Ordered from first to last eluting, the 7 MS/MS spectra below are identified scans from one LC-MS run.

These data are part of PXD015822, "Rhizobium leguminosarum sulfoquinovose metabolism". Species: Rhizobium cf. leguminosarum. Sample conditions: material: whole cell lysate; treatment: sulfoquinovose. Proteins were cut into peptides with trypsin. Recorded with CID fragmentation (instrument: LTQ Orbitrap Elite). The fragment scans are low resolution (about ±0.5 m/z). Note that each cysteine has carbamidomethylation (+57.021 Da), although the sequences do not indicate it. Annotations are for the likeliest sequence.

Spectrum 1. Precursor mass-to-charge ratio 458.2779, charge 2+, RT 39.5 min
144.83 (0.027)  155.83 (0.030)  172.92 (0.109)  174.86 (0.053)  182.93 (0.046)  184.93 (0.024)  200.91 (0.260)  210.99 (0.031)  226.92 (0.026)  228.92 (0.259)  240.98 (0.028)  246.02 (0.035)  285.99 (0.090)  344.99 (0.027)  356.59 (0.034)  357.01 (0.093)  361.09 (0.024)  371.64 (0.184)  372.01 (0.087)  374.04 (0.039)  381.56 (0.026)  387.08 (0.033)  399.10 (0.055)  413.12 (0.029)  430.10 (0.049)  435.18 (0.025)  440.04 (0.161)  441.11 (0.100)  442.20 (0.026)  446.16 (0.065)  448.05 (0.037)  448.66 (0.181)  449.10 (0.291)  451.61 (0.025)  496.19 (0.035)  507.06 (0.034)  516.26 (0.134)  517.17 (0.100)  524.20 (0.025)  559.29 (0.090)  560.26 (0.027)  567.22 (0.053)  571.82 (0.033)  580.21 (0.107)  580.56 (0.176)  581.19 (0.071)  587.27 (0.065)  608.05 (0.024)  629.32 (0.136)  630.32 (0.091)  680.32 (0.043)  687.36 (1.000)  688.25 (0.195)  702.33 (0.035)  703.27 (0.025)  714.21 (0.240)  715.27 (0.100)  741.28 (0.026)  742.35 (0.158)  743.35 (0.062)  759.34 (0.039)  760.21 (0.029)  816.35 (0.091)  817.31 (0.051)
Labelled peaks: y4 (446.16) | y5 (559.29) | y6 (630.32) | y7 (687.36) | y8 (816.35) | b2 (228.92) | b3 (285.99) | b4 (357.01) | b2-H2O (210.99) | a2 (200.91) | prec-H2O++ (449.10) | y5 13C (560.26) | y7 13C (688.25) | y8 13C (817.31)
Assignment: VEGAISVLK (high, 95%)
Elemental formula: C41H74N10O13 | Intensity explained: 45% | Bonds covered: 5 of 8

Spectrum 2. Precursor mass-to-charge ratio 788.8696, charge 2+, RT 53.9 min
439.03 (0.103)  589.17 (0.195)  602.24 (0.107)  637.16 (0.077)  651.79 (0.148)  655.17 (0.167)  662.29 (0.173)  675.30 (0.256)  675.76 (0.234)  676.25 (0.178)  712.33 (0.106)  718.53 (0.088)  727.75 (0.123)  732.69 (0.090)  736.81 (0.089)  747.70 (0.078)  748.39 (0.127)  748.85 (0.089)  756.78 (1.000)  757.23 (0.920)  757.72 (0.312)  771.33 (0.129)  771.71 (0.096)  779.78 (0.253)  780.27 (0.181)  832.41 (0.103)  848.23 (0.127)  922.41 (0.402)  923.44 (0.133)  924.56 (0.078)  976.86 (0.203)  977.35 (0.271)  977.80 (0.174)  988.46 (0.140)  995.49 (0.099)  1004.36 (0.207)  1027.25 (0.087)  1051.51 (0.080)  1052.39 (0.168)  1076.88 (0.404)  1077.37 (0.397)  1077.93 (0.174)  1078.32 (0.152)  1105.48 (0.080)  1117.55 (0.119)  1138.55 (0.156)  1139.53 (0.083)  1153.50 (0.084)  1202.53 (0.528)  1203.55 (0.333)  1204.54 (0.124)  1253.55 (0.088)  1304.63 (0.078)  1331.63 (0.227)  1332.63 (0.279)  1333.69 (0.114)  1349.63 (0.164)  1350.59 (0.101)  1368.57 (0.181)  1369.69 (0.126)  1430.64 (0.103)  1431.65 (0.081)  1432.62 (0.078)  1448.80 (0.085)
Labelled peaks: y6 (712.33) | y8 (922.41) | y9 (1051.51) | y10 (1138.55) | y11 (1253.55) | y12 (1368.57) | b4 (439.03) | b6 (655.17) | b13 (1430.64) | b6-H2O (637.16) | prec-H2O++ (779.78) | y8 13C (923.44) | y10 13C (1139.53) | y12 13C (1369.69) | b13 13C (1431.65)
Assignment: HADDSEPLSM[Oxidation]LAFK (very high, 99%)
Elemental formula: C68H105N17O24S | Intensity explained: 18% | Bonds covered: 7 of 13

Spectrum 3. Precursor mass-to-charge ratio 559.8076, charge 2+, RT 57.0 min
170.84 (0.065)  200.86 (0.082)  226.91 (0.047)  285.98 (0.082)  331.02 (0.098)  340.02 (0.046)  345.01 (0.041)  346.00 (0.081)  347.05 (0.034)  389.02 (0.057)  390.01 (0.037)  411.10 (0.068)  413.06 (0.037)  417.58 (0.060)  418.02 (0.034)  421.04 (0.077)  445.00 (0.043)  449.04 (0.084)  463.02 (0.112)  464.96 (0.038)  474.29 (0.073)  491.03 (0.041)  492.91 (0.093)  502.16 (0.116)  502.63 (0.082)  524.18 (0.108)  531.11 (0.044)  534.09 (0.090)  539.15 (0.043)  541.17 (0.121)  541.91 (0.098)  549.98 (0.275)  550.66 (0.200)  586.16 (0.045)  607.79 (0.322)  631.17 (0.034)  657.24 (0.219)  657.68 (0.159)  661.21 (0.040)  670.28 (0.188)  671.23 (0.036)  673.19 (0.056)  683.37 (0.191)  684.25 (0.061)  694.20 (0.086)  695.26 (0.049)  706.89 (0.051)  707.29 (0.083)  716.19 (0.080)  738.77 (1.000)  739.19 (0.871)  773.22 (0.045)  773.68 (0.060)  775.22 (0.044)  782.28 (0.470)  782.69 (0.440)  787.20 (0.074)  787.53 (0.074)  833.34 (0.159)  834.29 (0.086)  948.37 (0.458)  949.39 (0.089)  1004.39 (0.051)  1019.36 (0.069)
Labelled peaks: y3 (331.02) | y6 (670.28) | y7 (833.34) | y8 (948.37) | y9 (1019.36) | b3 (285.98) | b4 (449.04) | y5-H2O (539.15) | a4 (421.04) | prec-H2O++ (550.66) | y6 13C (671.23) | y7 13C (834.29) | y8 13C (949.39)
Assignment: VADYIPELAK (high, 90%)
Elemental formula: C52H83N11O16 | Intensity explained: 20% | Bonds covered: 5 of 9

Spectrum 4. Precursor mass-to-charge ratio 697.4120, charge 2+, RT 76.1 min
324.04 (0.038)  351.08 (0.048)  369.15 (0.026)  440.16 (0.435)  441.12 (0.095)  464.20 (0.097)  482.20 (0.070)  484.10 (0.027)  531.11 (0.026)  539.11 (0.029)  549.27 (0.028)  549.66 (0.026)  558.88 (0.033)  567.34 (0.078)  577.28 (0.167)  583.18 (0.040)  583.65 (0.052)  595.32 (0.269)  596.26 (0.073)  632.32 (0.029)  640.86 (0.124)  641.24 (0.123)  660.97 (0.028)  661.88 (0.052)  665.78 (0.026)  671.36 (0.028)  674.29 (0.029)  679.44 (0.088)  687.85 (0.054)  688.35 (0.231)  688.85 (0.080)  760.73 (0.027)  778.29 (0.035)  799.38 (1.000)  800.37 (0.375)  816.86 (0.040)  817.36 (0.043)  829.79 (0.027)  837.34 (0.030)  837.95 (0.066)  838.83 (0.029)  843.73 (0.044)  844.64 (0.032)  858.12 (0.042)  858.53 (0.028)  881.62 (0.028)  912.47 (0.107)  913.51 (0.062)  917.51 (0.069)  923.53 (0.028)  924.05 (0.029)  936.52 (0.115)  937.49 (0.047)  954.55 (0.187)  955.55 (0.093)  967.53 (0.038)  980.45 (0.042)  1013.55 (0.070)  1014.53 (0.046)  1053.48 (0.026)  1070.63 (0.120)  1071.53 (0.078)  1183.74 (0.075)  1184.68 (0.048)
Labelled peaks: y4 (440.16) | y7 (799.38) | y8 (912.47) | y9 (1013.55) | y10 (1070.63) | y11 (1183.74) | y12++ (640.86) | b5 (482.20) | b6 (595.32) | b9 (954.55) | y10-NH3 (1053.48) | b5-H2O (464.20) | b6-H2O (577.28) | b7-H2O (674.29) | b8-H2O (837.34) | b9-H2O (936.52) | a6 (567.34) | prec-H2O++ (688.35) | y4 13C (441.12) | b6 13C (596.26) | y7 13C (800.37) | y8 13C (913.51) | b9-H2O 13C (937.49) | b9 13C (955.55) | y9 13C (1014.53) | y10 13C (1071.53) | y11 13C (1184.68)
Assignment: LPLGTLPYVPPAR (very high, 99%)
Elemental formula: C67H108N16O16 | Intensity explained: 73% | Bonds covered: 7 of 12

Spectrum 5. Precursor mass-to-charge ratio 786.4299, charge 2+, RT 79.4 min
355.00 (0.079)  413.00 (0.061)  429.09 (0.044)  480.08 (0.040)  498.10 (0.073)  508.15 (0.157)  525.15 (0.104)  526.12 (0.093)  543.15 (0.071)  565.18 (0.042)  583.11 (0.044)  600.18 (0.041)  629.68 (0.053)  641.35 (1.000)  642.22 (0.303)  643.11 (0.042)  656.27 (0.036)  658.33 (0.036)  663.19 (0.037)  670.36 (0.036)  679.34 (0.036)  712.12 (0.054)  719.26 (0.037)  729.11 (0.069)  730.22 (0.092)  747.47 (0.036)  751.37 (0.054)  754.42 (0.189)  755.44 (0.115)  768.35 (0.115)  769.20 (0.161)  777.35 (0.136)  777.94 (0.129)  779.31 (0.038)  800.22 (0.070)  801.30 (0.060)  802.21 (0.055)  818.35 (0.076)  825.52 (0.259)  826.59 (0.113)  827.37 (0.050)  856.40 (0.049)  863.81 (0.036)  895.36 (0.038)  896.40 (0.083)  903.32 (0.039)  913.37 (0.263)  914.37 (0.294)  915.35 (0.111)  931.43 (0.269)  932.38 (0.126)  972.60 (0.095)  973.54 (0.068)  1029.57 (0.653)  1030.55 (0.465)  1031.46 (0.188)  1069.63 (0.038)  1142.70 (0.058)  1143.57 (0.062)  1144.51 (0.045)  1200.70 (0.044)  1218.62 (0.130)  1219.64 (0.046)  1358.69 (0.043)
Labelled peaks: y6 (641.35) | y7 (754.42) | y8 (825.52) | y9 (972.60) | y10 (1029.57) | y11 (1142.70) | b7 (543.15) | b8 (600.18) | b10 (818.35) | b11 (931.43) | b7-H2O (525.15) | b9-NH3 (730.22) | b11-H2O (913.37) | b11-NH3 (914.37) | prec-H2O++ (777.35) | y6 13C (642.22) | y7 13C (755.44) | y8 13C (826.59) | b11-NH3 13C (915.35) | b11 13C (932.38) | y9 13C (973.54) | y10 13C (1030.55)
Assignment: GGGSNGIGFAIPANLVK (high, 90%)
Elemental formula: C70H114N20O21 | Intensity explained: 65% | Bonds covered: 6 of 16

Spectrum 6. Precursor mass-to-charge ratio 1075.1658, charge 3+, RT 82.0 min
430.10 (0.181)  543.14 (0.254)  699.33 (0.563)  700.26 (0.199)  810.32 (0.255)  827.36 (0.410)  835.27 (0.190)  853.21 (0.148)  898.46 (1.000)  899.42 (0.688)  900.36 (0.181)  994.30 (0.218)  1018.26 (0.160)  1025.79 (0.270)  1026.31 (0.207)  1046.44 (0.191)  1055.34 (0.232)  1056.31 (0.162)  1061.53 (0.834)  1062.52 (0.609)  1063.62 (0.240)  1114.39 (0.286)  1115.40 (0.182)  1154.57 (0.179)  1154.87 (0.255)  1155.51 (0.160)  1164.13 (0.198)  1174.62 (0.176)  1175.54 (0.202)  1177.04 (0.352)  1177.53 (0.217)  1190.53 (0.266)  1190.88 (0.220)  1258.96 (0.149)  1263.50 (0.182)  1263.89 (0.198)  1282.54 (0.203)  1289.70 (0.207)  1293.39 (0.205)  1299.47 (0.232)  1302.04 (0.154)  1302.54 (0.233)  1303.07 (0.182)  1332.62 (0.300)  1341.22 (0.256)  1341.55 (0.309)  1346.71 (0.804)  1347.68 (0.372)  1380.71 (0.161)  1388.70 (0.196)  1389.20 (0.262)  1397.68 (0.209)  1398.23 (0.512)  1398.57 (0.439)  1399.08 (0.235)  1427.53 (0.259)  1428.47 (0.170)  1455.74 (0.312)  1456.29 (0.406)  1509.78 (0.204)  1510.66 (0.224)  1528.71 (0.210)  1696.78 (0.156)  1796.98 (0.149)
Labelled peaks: y4 (430.10) | y5 (543.14) | y7 (699.33) | y8 (827.36) | y9 (898.46) | y10 (1061.53) | y11 (1174.62) | y12 (1289.70) | y13 (1346.71) | y14 (1509.78) | y20++ (1055.34) | y22++ (1177.04) | y23++ (1258.96) | y24++ (1302.54) | b9 (1114.39) | b11 (1299.47) | b12 (1427.53) | b13 (1528.71) | b22++ (1263.50) | b24++ (1341.55) | b25++ (1397.68) | y8-NH3 (810.32) | y20-H2O++ (1046.44) | b7-H2O (853.21) | b13-H2O (1510.66) | b20-H2O++ (1154.57) | b25-H2O++ (1388.70) | b23-H2O++ or b11-NH3 (1282.54) | y7 13C (700.26) | y9 13C (899.42) | y10 13C (1062.52) | b9 13C (1115.40) | y13 13C (1347.68) | b12 13C (1428.47)
Assignment: EKSEFSYGWNAQTGEYGDLYAQGVIDPAK (very high, 99%)
Elemental formula: C145H207N35O49 | Intensity explained: 61% | Bonds covered: 17 of 28

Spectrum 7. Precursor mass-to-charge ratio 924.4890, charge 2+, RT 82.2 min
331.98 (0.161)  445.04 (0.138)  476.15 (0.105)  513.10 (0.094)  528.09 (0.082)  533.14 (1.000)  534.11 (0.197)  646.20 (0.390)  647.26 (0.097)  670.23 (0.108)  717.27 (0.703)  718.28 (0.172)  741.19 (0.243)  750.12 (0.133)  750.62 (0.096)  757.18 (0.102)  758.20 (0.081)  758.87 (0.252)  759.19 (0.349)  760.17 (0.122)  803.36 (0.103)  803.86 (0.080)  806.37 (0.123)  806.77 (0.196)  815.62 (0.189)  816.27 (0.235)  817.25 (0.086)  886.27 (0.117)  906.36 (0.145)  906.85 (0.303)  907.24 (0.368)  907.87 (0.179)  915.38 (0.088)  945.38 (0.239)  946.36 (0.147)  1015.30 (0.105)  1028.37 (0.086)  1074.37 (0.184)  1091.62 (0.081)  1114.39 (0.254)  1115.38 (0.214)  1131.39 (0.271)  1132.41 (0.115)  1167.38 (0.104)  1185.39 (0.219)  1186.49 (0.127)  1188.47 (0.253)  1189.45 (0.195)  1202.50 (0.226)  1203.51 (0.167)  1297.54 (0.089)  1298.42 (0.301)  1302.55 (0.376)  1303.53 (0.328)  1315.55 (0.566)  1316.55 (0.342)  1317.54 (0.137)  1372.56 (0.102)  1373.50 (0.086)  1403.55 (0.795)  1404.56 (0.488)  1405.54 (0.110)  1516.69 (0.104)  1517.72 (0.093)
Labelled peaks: y4 (476.15) | y5 (533.14) | y6 (646.20) | y7 (717.27) | y8 (816.27) | y9 (945.38) | y10 (1074.37) | y11 (1188.47) | y12 (1302.55) | y13 (1403.55) | y14 (1516.69) | y14++ (759.19) | b3 (331.98) | b4 (445.04) | b10 (1131.39) | b11 (1202.50) | b12 (1315.55) | b13 (1372.56) | b7-NH3 (757.18) | b8-NH3 (886.27) | b9-NH3 (1015.30) | b10-NH3 (1114.39) | b11-NH3 (1185.39) | b12-H2O (1297.54) | prec-H2O++ (915.38) | y5 13C (534.11) | y6 13C (647.26) | y7 13C (718.28) | y8 13C (817.25) | y9 13C (946.36) | b10-NH3 13C (1115.38) | b10 13C (1132.41) | b11-NH3 13C (1186.49) | y11 13C (1189.45) | b11 13C (1203.51) | y12 13C (1303.53) | b12 13C (1316.55) | b13 13C (1373.50) | y13 13C (1404.56) | y14 13C (1517.72)
Assignment: AFLLTNNEEVAIGSIEK (very high, 99%)
Elemental formula: C82H134N20O28 | Intensity explained: 73% | Bonds covered: 11 of 16